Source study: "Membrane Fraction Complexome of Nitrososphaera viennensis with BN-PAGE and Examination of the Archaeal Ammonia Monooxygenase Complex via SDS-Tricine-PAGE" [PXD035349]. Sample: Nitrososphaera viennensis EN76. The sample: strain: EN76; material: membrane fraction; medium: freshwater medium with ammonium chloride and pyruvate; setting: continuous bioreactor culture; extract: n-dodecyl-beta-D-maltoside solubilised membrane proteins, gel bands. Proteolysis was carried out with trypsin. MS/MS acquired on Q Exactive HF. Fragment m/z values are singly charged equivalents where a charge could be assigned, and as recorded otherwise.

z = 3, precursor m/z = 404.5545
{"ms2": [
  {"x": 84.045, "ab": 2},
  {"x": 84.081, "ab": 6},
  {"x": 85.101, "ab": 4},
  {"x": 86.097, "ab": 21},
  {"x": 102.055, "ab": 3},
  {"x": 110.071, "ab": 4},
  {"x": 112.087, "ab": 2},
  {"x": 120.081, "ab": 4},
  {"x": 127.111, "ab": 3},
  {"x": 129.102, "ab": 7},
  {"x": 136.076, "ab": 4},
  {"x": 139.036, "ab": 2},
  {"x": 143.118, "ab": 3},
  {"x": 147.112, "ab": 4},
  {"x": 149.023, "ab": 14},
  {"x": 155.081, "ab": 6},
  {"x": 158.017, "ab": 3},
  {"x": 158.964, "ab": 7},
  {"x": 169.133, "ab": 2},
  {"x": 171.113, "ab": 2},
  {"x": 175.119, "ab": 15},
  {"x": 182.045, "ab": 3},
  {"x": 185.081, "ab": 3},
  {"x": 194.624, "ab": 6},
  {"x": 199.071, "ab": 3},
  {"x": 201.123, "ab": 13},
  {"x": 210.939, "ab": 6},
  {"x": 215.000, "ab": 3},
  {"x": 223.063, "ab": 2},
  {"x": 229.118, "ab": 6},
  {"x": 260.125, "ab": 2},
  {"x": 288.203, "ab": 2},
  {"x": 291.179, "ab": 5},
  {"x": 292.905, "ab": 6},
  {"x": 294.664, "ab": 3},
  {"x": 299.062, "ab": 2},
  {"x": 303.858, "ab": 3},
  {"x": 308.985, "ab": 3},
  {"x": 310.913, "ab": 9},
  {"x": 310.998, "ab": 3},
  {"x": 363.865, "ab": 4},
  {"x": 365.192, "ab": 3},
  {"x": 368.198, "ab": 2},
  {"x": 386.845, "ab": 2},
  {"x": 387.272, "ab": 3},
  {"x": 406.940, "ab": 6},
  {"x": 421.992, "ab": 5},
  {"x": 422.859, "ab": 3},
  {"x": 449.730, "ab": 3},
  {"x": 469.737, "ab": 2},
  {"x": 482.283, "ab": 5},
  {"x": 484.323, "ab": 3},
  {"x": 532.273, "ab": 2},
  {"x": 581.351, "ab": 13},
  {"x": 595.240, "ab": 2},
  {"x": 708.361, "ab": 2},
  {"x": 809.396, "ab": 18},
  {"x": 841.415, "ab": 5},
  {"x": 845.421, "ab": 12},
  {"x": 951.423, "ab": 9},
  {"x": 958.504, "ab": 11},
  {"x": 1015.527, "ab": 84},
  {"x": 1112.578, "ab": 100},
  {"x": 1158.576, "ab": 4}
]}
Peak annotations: 84.05: immonium Q-NH3, 86.10: immonium L/I, 112.09: immonium R-NH3, 143.12: internal GI-CO, 155.08: internal PG, 169.13: a2, 171.11: internal GI, 175.12: y1, 201.12: internal IS, 845.42: y7, 958.50: y8, 1015.53: y9, 1112.58: y10
Peptide call: VPGISSQRPDR [90%]
Elemental formula: C50H86N18O17 | Calculated monoisotopic mass: 1210.6418 Da | Error: -0.1 ppm | Share of listed intensity explained: 54% | Taxon: Nitrososphaera viennensis | Stretches of unproven order: S5-D10